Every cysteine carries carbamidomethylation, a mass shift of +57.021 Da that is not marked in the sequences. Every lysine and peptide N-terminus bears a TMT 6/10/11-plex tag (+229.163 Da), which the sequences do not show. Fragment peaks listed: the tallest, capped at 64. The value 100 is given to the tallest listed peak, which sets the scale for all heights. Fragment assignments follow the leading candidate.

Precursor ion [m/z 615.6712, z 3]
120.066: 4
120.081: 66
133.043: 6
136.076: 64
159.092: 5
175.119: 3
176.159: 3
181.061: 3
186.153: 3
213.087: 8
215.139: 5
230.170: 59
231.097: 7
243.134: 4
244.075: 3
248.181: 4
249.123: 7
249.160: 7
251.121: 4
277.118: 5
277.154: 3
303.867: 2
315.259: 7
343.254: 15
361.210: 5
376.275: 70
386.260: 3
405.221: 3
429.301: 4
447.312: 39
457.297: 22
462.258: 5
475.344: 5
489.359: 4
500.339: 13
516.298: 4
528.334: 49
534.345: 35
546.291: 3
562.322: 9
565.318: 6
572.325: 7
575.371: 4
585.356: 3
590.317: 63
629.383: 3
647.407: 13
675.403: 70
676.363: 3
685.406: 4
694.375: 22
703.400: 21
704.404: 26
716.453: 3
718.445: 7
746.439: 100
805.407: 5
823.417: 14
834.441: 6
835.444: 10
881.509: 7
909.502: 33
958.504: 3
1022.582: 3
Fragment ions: 120.081: imm(F), 133.043: imm(C(cam)), 136.076: imm(Y), 215.139: LE-CO internal, 230.170: whole tag, 243.134: LE internal, 249.160: YL-CO internal, 277.154: YL internal, 315.259: a1, 343.254: b1, 376.275: y1, 429.301: a2, 447.312: y2, 457.297: b2, 500.339: a3, 528.334: b3, 534.345: y3, 647.407: a4, 675.403: b4, 676.363: y4-H2O, 694.375: y4, 718.445: a5, 746.439: b5, 805.407: y5-H2O, 823.417: y5, 881.509: a6, 909.502: b6, 1022.582: b7
Rank 1: INAFAYLECSAK 0.99
Modifications: only the fixed ones
Bond coverage: 11 of 11
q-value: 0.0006

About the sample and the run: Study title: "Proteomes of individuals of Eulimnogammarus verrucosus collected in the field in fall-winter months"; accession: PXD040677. Peptides were produced with trypsin as the protease. Instrument | Q Exactive HF. The software merged each recognised isotope cluster into one peak at charge 1.